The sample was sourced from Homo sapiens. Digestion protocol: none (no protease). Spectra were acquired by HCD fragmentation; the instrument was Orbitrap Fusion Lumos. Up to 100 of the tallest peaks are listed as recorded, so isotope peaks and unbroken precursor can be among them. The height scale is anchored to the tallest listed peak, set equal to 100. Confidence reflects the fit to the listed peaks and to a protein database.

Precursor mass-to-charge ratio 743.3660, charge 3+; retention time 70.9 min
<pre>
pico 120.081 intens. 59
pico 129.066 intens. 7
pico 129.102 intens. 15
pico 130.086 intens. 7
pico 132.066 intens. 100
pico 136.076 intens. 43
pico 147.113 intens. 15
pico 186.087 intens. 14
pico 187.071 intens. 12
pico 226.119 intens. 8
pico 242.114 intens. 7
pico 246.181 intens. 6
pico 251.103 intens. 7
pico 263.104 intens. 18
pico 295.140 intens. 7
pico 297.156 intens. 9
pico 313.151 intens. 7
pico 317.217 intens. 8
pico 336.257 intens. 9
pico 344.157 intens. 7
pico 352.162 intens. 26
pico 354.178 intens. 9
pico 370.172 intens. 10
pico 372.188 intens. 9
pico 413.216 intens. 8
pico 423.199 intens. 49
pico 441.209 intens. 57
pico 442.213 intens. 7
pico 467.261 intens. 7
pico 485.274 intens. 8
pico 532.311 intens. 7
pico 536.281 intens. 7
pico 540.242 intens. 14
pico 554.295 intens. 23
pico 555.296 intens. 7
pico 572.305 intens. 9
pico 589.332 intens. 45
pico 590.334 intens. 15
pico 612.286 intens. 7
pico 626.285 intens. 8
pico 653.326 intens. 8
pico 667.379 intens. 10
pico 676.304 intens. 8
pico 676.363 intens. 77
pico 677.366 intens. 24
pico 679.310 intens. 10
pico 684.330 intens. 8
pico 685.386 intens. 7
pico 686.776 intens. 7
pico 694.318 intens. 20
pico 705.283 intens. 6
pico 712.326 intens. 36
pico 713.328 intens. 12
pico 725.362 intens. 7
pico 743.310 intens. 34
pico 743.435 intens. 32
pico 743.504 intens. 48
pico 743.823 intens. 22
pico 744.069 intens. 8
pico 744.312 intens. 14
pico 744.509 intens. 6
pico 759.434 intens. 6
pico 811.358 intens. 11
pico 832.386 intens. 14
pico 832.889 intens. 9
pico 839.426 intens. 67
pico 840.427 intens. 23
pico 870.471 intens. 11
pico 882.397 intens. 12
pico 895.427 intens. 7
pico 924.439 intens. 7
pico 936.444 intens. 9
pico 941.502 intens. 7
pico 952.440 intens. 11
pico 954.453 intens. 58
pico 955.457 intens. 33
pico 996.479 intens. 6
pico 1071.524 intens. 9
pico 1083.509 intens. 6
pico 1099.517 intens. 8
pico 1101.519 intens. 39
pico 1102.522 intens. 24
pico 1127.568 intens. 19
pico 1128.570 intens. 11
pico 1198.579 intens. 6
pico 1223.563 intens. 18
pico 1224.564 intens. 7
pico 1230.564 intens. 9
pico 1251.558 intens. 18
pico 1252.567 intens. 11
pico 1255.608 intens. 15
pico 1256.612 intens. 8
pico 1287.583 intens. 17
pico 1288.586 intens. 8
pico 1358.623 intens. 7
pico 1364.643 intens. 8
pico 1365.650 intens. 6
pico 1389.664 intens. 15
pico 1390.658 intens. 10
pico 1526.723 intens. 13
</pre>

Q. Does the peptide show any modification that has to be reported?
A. The answer is no.

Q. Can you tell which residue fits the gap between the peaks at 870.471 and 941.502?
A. The observed gap, 71.031, agrees with the residue mass of alanine (A), 71.037.

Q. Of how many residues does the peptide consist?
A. 23 amino acid residues.

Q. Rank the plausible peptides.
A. LGSGGLSIGQAGEFDYSGSQAVK (prob. 0.99)

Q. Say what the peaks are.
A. 120.081 is immonium F, 129.066 is internal AG, 129.102 is y1-H2O, 130.086 is y1-NH3, 136.076 is immonium Y, 147.113 is y1, 186.087 is internal GQ, 187.071 is internal GE, 246.181 is y2, 251.103 is internal YS, 263.104 is internal FD, 297.156 is b4-H2O, 317.217 is y3, 344.157 is internal GSQA, 354.178 is b5-H2O, 372.188 is b5, 467.261 is b6-H2O, 485.274 is b6, 532.311 is y5, 554.295 is b7-H2O, 555.296 is b7-H2O 13C, 572.305 is b7, 589.332 is y6, 590.334 is y6 13C, 667.379 is b8-H2O, 676.363 is y7, 677.366 is y7 13C, 685.386 is b8, 839.426 is y8, 840.427 is y8 13C, 870.471 is b10, 936.444 is y9-H2O, 941.502 is b11, 954.453 is y9, 955.457 is y9 13C, 1083.509 is y10-H2O, 1101.519 is y10, 1102.522 is y10 13C, 1127.568 is b13, 1128.570 is b13 13C, 1230.564 is y11, 1287.583 is y12, 1288.586 is y12 13C, 1358.623 is y13, 1389.664 is b15, 1390.658 is b15 13C

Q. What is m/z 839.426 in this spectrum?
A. m/z 839.426 = y8; the last 8 residues (YSGSQAVK), charge 1+.

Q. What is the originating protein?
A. Carbamoyl-phosphate synthase [ammonia], mitochondrial (CPS1, P31327), residues 428 to 450.

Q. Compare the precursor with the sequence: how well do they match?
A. A theoretical m/z of 743.3658 puts the error at +0.2 ppm.